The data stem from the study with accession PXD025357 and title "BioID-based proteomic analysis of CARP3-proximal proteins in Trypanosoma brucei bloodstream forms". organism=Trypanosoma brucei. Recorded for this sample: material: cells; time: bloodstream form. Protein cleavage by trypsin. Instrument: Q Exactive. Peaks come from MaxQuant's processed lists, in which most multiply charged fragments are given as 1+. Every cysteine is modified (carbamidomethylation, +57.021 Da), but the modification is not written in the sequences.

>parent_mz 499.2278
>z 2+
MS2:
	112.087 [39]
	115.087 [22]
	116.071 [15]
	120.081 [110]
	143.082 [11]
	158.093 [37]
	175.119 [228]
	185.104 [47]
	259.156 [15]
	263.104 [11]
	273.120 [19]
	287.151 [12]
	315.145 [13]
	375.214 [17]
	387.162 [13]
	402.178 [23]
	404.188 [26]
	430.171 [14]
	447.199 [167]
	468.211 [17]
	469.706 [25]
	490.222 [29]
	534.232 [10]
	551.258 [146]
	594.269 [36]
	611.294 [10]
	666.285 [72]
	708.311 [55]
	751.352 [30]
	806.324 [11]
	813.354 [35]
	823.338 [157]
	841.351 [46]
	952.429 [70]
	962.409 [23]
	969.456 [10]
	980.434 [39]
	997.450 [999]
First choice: (fo)-RFDFNDR
Assignment confidence: highly likely
Elemental formula: C43H60N14O14; Explained intensity: 85%; Cleavages seen: 6 of 6; Protein: Sodium stibogluconate resistance protein (Tb07.27E10.660, Q57ZF5); Location: 409-415; Precursor neutral mass: 996.441 Da; Order not fixed by the main ion series: none
Labelled peaks: 112.087 -> imm R-NH3, 120.081 -> imm F, 158.093 -> y1-NH3, 175.119 -> y1, 185.104 -> b1, 263.104 -> internal FD, 273.120 -> y2-NH3, 315.145 -> b2-NH3, 387.162 -> y3-NH3, 404.188 -> y3, 430.171 -> b3-NH3, 447.199 -> b3, 490.222 -> precursor-H2O++, 534.232 -> y4-NH3, 551.258 -> y4, 594.269 -> b4, 666.285 -> y5, 708.311 -> b5, 813.354 -> y6, 823.338 -> b6, 997.450 -> precursor